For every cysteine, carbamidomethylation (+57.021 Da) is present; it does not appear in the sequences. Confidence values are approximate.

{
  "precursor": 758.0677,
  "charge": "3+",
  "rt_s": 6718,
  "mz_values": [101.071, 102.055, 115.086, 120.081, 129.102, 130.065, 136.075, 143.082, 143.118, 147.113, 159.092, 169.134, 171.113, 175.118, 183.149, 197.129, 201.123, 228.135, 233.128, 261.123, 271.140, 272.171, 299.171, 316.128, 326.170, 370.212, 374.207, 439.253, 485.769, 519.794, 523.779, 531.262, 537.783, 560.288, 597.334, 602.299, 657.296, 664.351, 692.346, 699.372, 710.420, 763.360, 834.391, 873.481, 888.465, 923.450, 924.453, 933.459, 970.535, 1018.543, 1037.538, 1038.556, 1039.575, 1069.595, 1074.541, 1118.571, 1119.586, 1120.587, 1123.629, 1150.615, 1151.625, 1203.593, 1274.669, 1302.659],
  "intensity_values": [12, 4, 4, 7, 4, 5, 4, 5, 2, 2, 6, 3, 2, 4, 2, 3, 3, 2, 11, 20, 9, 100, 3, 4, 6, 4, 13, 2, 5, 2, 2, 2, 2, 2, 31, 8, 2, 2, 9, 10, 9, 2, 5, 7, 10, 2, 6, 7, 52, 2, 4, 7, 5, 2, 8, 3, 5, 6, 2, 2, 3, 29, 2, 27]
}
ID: AAQVANHPVWEVPYLPIDPR - high, 99%
Mods: none; Elemental formula: C106H158N28O28; Intensity explained: 82%; Bonds covered: 13 of 19; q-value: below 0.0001; Neutral mass: 2271.181 Da; Order taken from the database: A5-H7, P8-V9, P16-D18
Annotated peaks: 272.171 -> y2; 970.535 -> y8; 597.334 -> y5; 1203.593 -> b11; 1302.659 -> b12; 261.123 -> int(PY); 374.207 -> int(PYL); 101.071 -> immonium Q; 233.128 -> int(PY-CO); 699.372 -> int(PYLPID); 888.465 -> b9; 710.420 -> y6; 271.140 -> b3; 692.346 -> b7; 602.299 -> b11++; 1074.541 -> b10; 873.481 -> y7; 326.170 -> int(EVP); 159.092 -> immonium W; 485.769 -> y8++; 143.082 -> b2; 316.128 -> int(WE); 102.055 -> immonium E; 136.075 -> immonium Y; 175.118 -> y1; 370.212 -> b4; 115.086 -> a2; 169.134 -> int(PV-CO); 299.171 -> y5++; 197.129 -> int(PV); 143.118 -> int(VA-CO); 1274.669 -> a12; 439.253 -> int(LPID); 1069.595 -> y9; 537.783 -> b10++; 664.351 -> a7; 171.113 -> int(VA); 228.135 -> int(QV)

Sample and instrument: The proteins were cleaved with trypsin. Mass spectrometer Orbitrap Exploris 480, fragmentation HCD.